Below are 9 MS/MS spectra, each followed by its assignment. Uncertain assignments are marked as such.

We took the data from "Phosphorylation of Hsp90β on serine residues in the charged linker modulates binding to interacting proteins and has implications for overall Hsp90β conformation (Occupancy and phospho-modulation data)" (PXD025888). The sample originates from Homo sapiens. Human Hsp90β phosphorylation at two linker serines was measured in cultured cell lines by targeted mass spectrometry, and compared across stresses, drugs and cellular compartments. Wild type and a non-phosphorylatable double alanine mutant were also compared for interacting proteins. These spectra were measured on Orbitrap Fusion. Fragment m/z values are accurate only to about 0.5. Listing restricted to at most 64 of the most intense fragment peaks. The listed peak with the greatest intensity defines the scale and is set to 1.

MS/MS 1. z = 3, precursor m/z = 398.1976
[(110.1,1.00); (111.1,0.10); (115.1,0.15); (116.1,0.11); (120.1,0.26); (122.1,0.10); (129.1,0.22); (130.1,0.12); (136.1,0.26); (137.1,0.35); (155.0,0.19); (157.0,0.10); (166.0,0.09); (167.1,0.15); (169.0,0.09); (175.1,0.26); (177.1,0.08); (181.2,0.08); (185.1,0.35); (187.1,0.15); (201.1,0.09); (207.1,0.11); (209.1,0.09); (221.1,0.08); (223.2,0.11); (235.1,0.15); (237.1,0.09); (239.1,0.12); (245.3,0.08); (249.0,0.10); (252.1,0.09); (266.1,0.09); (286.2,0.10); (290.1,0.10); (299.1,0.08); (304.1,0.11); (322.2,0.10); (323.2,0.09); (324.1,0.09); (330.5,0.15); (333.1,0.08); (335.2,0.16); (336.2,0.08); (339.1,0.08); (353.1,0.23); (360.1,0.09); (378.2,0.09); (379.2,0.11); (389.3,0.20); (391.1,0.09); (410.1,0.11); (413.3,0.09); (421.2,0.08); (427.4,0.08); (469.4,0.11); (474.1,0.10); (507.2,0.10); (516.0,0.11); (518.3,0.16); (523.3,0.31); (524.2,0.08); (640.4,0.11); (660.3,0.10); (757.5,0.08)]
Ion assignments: y1 = 185.1; y3 = 353.1; y5 = 523.3; y6 = 660.3; y7 = 757.5; y7²⁺ = 379.2; b9²⁺ = 469.4; imm H = 110.1; y5 M+1 = 524.2
Best candidate: SNM(+15.99)SPHGLPAR(+10.01) [highly likely]
Modifications: oxidation on M3 and a heavy SILAC label on R11
Protein match: Metastasis-associated protein MTA1 (MTA1, Q13330)
Protein positions: 446-456

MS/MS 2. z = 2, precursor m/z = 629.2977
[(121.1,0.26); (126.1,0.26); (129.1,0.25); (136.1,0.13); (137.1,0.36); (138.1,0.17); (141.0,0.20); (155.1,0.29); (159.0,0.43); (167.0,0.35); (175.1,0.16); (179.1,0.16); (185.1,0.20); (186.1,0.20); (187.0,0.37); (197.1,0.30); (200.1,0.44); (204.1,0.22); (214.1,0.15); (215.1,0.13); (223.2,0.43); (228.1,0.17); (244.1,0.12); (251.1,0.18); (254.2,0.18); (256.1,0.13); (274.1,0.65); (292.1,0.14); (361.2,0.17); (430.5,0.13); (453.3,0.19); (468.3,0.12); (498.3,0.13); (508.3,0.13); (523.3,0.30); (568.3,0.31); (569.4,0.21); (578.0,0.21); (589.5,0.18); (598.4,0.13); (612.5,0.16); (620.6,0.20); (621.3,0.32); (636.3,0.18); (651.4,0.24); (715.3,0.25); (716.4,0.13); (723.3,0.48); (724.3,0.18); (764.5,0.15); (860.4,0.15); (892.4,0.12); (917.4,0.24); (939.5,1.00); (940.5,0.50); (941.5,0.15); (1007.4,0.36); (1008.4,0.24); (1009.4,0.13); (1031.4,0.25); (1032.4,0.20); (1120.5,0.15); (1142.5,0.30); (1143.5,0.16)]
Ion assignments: none
Best candidate: unidentified

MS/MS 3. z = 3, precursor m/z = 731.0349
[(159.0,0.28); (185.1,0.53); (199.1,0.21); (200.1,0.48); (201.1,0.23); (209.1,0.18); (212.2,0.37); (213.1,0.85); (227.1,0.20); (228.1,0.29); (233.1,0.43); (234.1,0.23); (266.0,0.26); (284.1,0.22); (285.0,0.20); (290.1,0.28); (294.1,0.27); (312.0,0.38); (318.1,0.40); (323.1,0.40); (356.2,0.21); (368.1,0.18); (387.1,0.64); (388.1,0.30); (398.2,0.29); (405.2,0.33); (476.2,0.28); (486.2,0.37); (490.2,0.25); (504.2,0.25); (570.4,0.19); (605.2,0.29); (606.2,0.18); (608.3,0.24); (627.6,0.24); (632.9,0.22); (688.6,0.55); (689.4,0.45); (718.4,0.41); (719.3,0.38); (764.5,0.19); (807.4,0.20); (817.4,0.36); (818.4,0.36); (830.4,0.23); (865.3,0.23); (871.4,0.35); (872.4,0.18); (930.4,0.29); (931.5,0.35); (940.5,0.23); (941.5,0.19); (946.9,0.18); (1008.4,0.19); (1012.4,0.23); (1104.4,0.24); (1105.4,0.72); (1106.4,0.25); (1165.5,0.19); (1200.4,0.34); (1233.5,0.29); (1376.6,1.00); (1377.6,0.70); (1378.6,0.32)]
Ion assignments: none
Best candidate: no peptide assigned

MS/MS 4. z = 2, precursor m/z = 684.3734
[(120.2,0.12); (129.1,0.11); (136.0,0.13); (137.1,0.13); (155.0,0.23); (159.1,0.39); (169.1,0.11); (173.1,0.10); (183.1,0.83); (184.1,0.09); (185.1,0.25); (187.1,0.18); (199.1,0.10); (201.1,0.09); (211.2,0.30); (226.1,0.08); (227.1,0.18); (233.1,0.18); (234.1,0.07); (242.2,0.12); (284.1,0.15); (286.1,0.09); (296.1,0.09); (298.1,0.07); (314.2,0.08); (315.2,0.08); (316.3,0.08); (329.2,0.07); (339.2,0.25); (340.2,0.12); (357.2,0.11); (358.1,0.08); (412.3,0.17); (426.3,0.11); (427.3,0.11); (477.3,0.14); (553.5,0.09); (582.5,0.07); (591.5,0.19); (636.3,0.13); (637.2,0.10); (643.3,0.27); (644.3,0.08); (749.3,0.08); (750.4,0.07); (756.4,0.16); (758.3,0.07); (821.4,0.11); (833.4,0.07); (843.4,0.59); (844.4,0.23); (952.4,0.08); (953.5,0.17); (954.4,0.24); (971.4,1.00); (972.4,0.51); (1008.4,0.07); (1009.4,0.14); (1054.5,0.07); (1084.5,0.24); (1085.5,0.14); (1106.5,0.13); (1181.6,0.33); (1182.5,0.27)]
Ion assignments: y1 = 185.1; y2 = 314.2; y3 = 427.3; y5 = 643.3; y6 = 756.4; y7 = 843.4; y8 = 971.4; y9 = 1084.5; y10 = 1181.6; y10²⁺ = 591.5; b2 = 187.1; b3 = 284.1; b10 = 1054.5; y2-H2O = 296.1; y8-H2O = 953.5; y8-NH3 = 954.4; y10-H2O²⁺ = 582.5; b2-H2O = 169.1; a2 = 159.1; y5 M+1 = 644.3; y7 M+1 = 844.4; y8 M+1 = 972.4; y9 M+1 = 1085.5; y10 M+1 = 1182.5
Best candidate: SVPIQSLSELER(+10.01) [almost certain]
Modifications: a heavy SILAC label on R12
Protein match: Rho GTPase-activating protein 6 (ARHGAP6, O43182)
Protein positions: 213-224

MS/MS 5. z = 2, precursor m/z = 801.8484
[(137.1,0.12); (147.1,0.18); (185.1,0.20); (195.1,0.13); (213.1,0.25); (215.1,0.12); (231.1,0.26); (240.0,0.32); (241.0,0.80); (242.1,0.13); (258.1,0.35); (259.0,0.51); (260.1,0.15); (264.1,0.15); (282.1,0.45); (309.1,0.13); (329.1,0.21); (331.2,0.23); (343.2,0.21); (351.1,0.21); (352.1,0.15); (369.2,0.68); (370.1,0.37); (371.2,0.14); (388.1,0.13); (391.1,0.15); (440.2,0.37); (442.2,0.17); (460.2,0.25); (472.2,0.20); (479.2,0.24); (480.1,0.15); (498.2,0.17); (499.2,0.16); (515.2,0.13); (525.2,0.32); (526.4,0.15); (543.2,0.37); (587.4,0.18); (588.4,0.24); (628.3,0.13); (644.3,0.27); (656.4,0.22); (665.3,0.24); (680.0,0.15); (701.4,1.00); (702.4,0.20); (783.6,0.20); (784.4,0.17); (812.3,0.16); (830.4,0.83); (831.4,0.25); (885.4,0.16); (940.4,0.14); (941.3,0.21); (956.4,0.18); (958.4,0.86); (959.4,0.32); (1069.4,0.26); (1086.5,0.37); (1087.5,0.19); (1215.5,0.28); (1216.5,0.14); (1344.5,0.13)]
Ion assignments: y1 = 185.1; y2 = 282.1; y3 = 369.2; y4 = 440.2; y5 = 587.4; y6 = 644.3; y7 = 701.4; y8 = 830.4; y9 = 958.4; y10 = 1086.5; y11 = 1215.5; y12 = 1344.5; b2 = 259.0; b3 = 388.1; y2-H2O = 264.1; y8-H2O = 812.3; y9-H2O = 940.4; y10-NH3 = 1069.4; b2-H2O = 241.0; b5-NH3 = 628.3; b8-H2O = 941.3; a2 = 231.1; y3-H2O or y7²⁺ = 351.1; y7 M+1 = 702.4; y8 M+1 = 831.4; y10 M+1 = 1087.5
Best candidate: EEEEQQEGGFASPR(+10.01) [almost certain]
Modifications: a heavy SILAC label on R14
Protein match: E3 ubiquitin-protein ligase UHRF1 (UHRF1, Q96T88)
Protein positions: 628-641

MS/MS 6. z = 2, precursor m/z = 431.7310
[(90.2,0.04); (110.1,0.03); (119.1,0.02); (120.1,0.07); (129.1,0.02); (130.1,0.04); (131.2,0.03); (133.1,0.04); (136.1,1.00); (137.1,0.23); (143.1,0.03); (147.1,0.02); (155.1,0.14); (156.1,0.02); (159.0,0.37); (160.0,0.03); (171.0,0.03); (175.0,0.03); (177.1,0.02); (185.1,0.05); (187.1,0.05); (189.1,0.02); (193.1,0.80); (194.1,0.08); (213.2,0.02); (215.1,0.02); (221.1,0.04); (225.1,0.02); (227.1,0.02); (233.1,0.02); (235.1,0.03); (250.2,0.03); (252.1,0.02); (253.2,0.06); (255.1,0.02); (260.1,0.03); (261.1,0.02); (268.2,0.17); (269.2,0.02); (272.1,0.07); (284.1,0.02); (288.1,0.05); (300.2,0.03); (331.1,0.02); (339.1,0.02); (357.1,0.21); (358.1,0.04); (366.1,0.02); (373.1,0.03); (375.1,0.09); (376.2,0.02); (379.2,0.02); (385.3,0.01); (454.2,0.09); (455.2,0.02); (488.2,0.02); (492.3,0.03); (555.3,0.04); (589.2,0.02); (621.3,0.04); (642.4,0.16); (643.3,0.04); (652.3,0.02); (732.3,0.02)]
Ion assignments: y1 = 155.1; y2 = 268.2; y3 = 454.2; y4 = 555.3; y5 = 642.4; b2 = 221.1; y2-H2O = 250.2; a2 = 193.1; imm Y = 136.1; imm W = 159.0; y3 M+1 = 455.2; y5 M+1 = 643.3
Best candidate: GYSTWLK(+8.01) [almost certain]
Modifications: a heavy SILAC label on K7
Protein match: Radixin (RDX, P35241)
Protein positions: 54-60

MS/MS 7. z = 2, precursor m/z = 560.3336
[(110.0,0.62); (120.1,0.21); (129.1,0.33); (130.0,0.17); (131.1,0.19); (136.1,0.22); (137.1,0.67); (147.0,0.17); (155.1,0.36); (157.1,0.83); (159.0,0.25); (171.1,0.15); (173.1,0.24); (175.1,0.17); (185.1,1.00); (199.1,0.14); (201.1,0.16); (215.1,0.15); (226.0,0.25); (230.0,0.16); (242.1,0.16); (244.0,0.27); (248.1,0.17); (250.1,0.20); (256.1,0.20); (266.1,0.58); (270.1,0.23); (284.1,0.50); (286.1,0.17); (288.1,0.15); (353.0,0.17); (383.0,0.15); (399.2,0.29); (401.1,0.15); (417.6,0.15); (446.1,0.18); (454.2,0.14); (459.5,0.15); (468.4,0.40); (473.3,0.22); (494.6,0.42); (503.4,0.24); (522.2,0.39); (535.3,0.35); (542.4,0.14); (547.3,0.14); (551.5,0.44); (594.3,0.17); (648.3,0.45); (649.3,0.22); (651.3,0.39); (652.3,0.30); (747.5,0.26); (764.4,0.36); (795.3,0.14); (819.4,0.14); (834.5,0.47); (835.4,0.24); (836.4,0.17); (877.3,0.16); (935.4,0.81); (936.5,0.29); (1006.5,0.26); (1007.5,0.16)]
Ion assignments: y1 = 155.1; y2 = 284.1; y3 = 399.2; y4 = 535.3; y5 = 648.3; y6 = 747.5; y7 = 834.5; y8 = 935.4; y8²⁺ = 468.4; y9 = 1006.5; b2 = 185.1; b3 = 286.1; y1-H2O = 137.1; b5-H2O = 454.2; b8-NH3 = 819.4; a2 = 157.1; parent-H2O²⁺ = 551.5; y5 M+1 = 649.3; y7 M+1 = 835.4; y8 M+1 = 936.5; y9 M+1 = 1007.5
Best candidate: LATSVLK(+8.01)DEK(+8.01) [almost certain]
Modifications: a heavy SILAC label on K7 and a heavy SILAC label on K10
Protein match: RNA polymerase-associated protein CTR9 homolog (CTR9, Q6PD62)
Protein positions: 764-773

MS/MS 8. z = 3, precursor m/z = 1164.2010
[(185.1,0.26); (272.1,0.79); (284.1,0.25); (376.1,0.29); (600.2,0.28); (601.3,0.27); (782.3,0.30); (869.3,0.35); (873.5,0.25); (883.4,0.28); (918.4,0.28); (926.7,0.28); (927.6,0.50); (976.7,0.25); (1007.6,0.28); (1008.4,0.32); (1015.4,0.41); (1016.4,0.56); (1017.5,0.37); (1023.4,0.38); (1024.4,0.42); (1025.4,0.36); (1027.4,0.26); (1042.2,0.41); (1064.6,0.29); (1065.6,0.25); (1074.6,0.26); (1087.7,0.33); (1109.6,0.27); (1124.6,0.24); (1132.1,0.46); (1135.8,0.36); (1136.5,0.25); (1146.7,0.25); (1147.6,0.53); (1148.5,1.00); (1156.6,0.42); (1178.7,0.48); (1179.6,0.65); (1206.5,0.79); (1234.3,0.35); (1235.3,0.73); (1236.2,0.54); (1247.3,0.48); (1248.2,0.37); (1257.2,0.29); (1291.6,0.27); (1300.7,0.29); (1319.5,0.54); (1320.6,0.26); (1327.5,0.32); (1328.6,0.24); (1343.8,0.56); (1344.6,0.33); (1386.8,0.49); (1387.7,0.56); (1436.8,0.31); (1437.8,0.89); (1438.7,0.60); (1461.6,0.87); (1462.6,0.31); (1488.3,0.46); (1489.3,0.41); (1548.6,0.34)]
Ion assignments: none
Best candidate: unassigned

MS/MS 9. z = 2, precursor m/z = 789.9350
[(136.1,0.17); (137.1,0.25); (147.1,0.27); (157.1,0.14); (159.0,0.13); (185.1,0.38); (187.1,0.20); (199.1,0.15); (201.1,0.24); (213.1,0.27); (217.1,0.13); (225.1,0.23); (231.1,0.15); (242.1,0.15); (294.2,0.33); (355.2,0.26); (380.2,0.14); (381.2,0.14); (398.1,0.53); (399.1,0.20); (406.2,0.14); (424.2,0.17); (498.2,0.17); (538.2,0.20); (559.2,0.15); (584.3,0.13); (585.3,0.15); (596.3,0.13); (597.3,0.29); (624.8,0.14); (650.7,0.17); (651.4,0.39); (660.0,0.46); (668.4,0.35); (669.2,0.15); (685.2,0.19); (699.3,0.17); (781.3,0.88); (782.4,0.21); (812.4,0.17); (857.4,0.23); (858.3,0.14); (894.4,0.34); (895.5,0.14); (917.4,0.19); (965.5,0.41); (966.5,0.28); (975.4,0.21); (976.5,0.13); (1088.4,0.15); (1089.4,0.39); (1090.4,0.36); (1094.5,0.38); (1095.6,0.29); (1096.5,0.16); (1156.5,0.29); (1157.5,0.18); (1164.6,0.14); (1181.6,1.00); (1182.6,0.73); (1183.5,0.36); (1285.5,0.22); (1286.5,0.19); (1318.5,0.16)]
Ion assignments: y1 = 185.1; y4 = 498.2; y5 = 597.3; y6 = 668.4; y8 = 894.4; y9 = 965.5; y10 = 1094.5; y11 = 1181.6; y12 = 1318.5; y12²⁺ = 660.0; b3 = 398.1; b6 = 685.2; y11-NH3 = 1164.6; b3-H2O = 380.2; b5-H2O = 596.3; b3 M+1 = 399.1; y6 M+1 = 669.2; y8 M+1 = 895.5; y9 M+1 = 966.5; y10 M+1 = 1095.6; y11 M+1 = 1182.6
Best candidate: FLHSEALLAVAQNR(+10.01) [almost certain]
Modifications: a heavy SILAC label on R14
Protein match: WD repeat-containing protein 46 (WDR46, O15213)
Protein positions: 244-257